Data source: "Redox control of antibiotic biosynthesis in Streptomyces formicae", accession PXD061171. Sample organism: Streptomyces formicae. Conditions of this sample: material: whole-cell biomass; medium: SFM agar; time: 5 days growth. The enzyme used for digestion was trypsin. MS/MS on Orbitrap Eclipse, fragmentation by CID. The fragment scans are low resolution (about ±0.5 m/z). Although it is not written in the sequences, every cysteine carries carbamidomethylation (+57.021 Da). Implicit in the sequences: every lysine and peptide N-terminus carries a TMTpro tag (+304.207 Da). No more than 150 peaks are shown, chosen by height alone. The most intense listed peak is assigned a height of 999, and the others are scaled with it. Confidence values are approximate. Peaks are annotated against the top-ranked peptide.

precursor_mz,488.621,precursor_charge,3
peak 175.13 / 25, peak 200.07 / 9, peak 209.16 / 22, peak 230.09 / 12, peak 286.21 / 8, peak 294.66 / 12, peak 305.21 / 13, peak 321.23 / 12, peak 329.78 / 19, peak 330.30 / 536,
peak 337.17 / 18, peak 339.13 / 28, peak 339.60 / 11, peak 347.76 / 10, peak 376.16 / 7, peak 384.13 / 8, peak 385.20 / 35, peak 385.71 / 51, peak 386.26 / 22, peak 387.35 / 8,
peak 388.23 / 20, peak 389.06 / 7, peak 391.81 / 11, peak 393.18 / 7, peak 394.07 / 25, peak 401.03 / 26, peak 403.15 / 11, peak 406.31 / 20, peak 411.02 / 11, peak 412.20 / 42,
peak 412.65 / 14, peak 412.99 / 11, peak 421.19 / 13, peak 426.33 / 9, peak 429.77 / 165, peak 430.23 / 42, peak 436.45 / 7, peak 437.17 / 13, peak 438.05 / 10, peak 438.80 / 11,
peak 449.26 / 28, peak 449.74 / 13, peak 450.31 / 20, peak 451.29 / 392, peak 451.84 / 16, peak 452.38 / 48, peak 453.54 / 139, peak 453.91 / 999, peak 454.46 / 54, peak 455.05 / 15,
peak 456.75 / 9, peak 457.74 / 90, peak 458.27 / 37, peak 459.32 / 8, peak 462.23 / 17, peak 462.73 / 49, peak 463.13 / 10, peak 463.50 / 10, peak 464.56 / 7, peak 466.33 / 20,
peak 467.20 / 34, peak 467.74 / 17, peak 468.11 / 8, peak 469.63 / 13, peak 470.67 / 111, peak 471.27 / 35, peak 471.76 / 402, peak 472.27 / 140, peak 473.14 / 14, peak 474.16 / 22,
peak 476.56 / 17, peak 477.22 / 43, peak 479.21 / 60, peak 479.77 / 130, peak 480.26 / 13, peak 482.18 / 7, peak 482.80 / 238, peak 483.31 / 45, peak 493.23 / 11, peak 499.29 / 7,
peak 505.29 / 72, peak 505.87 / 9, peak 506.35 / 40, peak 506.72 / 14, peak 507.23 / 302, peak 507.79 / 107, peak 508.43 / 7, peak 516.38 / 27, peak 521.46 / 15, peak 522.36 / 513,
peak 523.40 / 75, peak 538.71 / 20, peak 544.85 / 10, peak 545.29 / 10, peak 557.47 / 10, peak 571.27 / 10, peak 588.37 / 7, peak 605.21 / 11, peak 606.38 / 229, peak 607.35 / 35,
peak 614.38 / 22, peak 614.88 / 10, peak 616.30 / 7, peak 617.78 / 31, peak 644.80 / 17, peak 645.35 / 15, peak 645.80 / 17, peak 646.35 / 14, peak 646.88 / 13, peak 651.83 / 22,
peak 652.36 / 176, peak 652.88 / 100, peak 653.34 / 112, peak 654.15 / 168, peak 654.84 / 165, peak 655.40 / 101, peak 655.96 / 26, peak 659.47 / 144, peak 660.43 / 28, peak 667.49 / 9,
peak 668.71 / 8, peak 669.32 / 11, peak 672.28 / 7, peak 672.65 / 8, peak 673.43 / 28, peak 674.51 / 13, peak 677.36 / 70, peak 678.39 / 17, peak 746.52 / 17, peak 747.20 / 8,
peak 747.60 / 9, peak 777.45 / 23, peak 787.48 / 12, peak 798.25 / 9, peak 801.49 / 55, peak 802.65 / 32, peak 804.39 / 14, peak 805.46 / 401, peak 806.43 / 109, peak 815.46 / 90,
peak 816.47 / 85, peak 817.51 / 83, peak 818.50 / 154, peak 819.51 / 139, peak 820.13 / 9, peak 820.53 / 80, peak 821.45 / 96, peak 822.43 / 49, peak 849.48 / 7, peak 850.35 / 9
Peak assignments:
451.29	y(1) +K
522.36	y(2) +A
659.47	y(3) +H
429.77	y(5)^2 +AQ
606.38	b(3) +ATE
677.36	b(4) +A
805.46	b(5) +Q
471.76	b(6)^2 +H
507.23	b(7)^2 +A
482.80	precursor-H2O^3
523.40	y(2) iso1
607.35	b(3) iso1
660.43	y(3) iso1
678.39	b(4) iso1
806.43	b(5) iso1
Peptide call: ATEAQHAK (almost certain)
Chemical formula: C51[13C]14H108N14[15N]4O19 | Intensity explained: 34% | Cleavages seen: 5 of 7 | Stretches of unproven order: A1-E3